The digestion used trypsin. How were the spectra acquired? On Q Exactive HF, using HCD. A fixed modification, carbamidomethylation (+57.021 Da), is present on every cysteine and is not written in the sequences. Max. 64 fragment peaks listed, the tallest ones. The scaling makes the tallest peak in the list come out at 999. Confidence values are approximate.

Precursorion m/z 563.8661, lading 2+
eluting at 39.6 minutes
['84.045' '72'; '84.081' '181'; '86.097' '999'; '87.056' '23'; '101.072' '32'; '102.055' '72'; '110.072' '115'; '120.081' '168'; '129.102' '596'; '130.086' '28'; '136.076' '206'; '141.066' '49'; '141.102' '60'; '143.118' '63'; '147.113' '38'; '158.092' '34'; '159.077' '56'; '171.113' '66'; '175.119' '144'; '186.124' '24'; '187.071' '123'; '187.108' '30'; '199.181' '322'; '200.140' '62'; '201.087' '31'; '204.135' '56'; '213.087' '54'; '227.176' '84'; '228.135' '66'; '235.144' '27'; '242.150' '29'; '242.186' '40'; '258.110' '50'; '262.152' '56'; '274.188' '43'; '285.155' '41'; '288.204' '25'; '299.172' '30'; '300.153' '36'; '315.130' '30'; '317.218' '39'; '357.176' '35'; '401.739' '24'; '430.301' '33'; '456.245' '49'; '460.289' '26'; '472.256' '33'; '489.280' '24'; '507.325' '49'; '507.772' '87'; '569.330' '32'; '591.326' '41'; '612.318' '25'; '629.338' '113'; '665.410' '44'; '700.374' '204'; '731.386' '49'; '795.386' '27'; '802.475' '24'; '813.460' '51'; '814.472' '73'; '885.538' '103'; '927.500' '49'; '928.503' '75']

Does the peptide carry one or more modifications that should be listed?
No, none to report.

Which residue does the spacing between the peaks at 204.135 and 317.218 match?
A gap of 113.083 fits leucine or isoleucine (L/I), residue mass 113.084.

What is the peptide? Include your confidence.
- LKAADVVILGK (very strong, 99%)

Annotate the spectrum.
* 84.081 = imm. K-NH3
* 86.097 = imm. L/I
* 129.102 = y1-H2O
* 130.086 = y1-NH3
* 147.113 = y1
* 186.124 = y2-H2O
* 187.108 = y2-NH3
* 204.135 = y2
* 242.186 = b2
* 258.110 = AAD internal
* 317.218 = y3
* 357.176 = AADV internal
* 430.301 = y4
* 507.325 = y10++
* 885.538 = y9

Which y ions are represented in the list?
y1, y2, y3, y4, y9 and y10.

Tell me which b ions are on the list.
b2.

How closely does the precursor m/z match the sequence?
From the calculated m/z, 563.8633, an error of +4.9 ppm follows.

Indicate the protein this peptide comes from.
Glutamyl-tRNA(Gln) amidotransferase subunit A (gatA, A0ABY6IC52), residues 113 to 123.